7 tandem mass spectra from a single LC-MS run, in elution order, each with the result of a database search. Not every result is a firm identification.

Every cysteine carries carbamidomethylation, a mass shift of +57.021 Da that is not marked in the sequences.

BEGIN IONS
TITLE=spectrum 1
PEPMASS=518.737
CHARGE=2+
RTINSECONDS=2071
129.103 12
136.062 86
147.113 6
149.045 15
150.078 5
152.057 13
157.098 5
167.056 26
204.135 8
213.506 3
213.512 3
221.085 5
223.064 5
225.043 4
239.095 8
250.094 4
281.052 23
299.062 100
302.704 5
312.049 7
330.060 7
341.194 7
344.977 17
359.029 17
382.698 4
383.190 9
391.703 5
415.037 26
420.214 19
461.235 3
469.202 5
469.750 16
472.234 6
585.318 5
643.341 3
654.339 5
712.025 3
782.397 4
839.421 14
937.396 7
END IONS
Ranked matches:
  VGQS(ph)IMHGK (prob. 99%)
Calculated monoisotopic mass: 1035.4573 Da
Share of listed intensity explained: 23%
Backbone bonds with an ion: 7 of 8
Protein's organism: Homo sapiens
Marked peaks: a(2) (129.103), y(1) (147.113), b(2) (157.098), y(2) (204.135), y(3) (341.194), y(7)-H3PO4^2+ (391.703), y(8)-H3PO4^2+ (420.214), y(8)^2+ (469.202), prec-H3PO4^2+ (469.750), y(4) (472.234), y(5) (585.318), y(6)-H3PO4 (654.339), y(7)-H3PO4 (782.397), y(8)-H3PO4 (839.421), y(8) (937.396)

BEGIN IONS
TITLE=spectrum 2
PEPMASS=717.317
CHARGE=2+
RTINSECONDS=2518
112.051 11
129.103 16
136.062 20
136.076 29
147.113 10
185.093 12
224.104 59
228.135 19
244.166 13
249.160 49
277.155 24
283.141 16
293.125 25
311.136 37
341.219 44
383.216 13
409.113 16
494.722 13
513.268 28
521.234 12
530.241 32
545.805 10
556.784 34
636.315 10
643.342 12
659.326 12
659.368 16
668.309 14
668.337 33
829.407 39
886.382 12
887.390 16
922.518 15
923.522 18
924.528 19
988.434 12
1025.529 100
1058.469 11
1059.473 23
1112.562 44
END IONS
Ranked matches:
  S(ph)PGSPVGEGTGSPPK (prob. 85%)
  SPGS(ph)PVGEGTGSPPK (prob. 10%)
Calculated monoisotopic mass: 1432.6235 Da
Share of listed intensity explained: 52%
Backbone bonds with an ion: 7 of 14
Protein's organism: Homo sapiens
Marked peaks for the first candidate: y(1)-H2O (129.103), y(1) (147.113), internal SP (185.093), b(3)-H3PO4 (224.104), y(2) (244.166), b(4)-H3PO4 (311.136), y(3) (341.219), b(4) (409.113), y(11)^2+ (513.268), y(12)^2+ (556.784), y(7) (643.342), prec-H3PO4^2+ (668.337), y(9) (829.407), y(11) (1025.529), y(12) (1112.562)

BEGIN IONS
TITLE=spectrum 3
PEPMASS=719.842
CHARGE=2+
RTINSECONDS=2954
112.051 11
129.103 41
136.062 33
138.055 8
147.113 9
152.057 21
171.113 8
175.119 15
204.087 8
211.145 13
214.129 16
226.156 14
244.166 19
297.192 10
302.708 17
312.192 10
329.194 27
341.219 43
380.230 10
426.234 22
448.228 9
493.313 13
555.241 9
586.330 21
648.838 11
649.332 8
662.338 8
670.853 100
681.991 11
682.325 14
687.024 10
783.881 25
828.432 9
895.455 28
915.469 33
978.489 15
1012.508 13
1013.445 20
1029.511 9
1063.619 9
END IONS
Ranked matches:
  TPLNPEKYS(ph)PGR (prob. 90%)
Calculated monoisotopic mass: 1437.6653 Da
Share of listed intensity explained: 39%
Backbone bonds with an ion: 4 of 11
Protein's organism: Homo sapiens
Marked peaks: a(2) (171.113), y(1) (175.119), y(2)-H2O (214.129), b(3) (312.192), y(3) (329.194), b(4) (426.234), y(9)-H2O^2+ (555.241), prec-H3PO4^2+ (670.853), y(8)-H3PO4 (915.469), b(9)-H3PO4 (1012.508), y(8) (1013.445), y(9)-H3PO4 (1029.511)

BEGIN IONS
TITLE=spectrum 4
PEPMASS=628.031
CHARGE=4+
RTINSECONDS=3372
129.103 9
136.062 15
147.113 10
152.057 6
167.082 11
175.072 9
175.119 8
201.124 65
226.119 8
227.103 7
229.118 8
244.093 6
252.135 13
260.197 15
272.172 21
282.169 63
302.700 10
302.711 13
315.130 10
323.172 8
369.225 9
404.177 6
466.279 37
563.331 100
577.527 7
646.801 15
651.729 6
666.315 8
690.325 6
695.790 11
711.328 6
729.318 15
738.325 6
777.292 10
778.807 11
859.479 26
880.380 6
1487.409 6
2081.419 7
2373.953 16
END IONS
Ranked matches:
  SSSAAS(ph)SDDEREPPGPPGAAPPPPR (prob. 40%)
  SSSAASS(ph)DDEREPPGPPGAAPPPPR (prob. 40%)
Protein's organism: Homo sapiens
Marked peaks for the first candidate: b(2) (175.072), y(1) (175.119), internal PGA (226.119), internal EP (227.103), b(3)-H2O (244.093), internal PPG (252.135), y(2) (272.172), y(5)^2+ (282.169), b(4)-H2O (315.130), internal PPGA (323.172), y(3) (369.225), b(5) (404.177), y(4) (466.279), y(5) (563.331), b(12)^2+ (651.729), b(15)^2+ (777.292), y(9) (859.479)

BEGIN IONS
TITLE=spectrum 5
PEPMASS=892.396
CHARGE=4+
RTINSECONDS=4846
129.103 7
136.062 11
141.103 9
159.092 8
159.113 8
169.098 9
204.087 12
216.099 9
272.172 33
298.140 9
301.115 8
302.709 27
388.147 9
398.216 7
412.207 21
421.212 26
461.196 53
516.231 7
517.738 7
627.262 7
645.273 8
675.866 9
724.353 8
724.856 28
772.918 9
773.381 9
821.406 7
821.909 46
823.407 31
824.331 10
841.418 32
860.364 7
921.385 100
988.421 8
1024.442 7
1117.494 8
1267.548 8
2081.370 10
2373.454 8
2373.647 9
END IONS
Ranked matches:
  VSEEAESQQQWDTSKGEQVSQNGLPAEQGS(ph)PR (prob. 90%)
Calculated monoisotopic mass: 3565.5594 Da
Share of listed intensity explained: 55%
Backbone bonds with an ion: 10 of 31
Protein's organism: Homo sapiens
Marked peaks: imm. W (159.092), a(2) (159.113), b(2)-H2O (169.098), internal SQ (216.099), y(2) (272.172), b(3)-H2O (298.140), y(4)-H3PO4 (398.216), y(8)-H3PO4^2+ (412.207), y(8)^2+ (461.196), b(5) (516.231), y(9)^2+ (517.738), b(6)-H2O (627.262), b(6) (645.273), y(8)-H3PO4 (823.407), y(7) (824.331), b(8) (860.364), y(8) (921.385), b(9) (988.421), b(18)^2+ (1024.442), b(20)^2+ (1117.494)

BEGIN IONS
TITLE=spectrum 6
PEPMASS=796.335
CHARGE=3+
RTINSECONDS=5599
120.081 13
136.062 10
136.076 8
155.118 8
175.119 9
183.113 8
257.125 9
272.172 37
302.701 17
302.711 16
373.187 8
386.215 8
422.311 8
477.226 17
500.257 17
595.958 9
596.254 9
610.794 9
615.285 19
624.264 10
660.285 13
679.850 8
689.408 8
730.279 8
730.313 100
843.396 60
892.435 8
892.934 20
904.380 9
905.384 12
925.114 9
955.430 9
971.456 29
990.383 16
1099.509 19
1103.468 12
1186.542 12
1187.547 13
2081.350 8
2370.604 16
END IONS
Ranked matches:
  NLHQS(ph)NFS(ph)LSGAQIDDNNPR (prob. 99%)
Calculated monoisotopic mass: 2385.9740 Da
Share of listed intensity explained: 63%
Backbone bonds with an ion: 10 of 19
Protein's organism: Homo sapiens
Marked peaks: imm. F (120.081), y(1) (175.119), internal GAQ (257.125), y(2) (272.172), y(3) (386.215), y(8)-H2O^2+ (477.226), y(4) (500.257), y(5) (615.285), b(11)-H3PO4^2+ (624.264), y(6) (730.313), y(7) (843.396), y(8) (971.456), b(8)-H3PO4 (990.383), y(10) (1099.509), b(9)-H3PO4 (1103.468), y(11) (1186.542), y(11) isotope (1187.547)

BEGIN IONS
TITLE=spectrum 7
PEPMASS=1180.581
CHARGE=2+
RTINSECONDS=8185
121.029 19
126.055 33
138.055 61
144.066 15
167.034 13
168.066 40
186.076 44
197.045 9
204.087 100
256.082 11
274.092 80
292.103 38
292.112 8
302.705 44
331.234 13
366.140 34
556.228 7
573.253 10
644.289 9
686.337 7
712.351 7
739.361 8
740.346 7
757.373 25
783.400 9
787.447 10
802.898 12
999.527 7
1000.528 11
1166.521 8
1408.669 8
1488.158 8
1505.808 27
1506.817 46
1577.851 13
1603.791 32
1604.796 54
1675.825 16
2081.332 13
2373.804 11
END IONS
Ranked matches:
  LDETNLAPVLQS(ph)PDGNWVALK (prob. 90%)
Calculated monoisotopic mass: 2359.1461 Da
Share of listed intensity explained: 28%
Backbone bonds with an ion: 7 of 20
Protein's organism: Homo sapiens
Marked peaks: y(3) (331.234), b(5)-NH3 (556.228), b(5) (573.253), b(6) (686.337), b(7)-H2O (739.361), b(7)-NH3 (740.346), b(7) (757.373), y(7) (787.447), y(9) (999.527), y(10) (1166.521), y(14)-H3PO4 (1505.808), y(14)-H3PO4 isotope (1506.817), y(14) (1603.791), y(14) isotope (1604.796)

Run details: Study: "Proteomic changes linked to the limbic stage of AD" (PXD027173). Biological source: Homo sapiens. Cryostat sections lysed in SDS/DTT, alkylated, ethanol precipitated; lysines chemically acetylated with NAS-d3 for global/acetylome, or Fe(III)-IMAC phosphopeptide enrichment; tryptic digestion; nanoLC C18 on Q Exactive HF-X, top20 or top15 DDA. Sample conditions: material: brain tissue, hippocampal formation; clinical group: Alzheimer's disease (Braak stage III-IV); extract: Fe(III)-IMAC phosphopeptide enrichment. Proteolysis: trypsin. Which fragmentation method? HCD.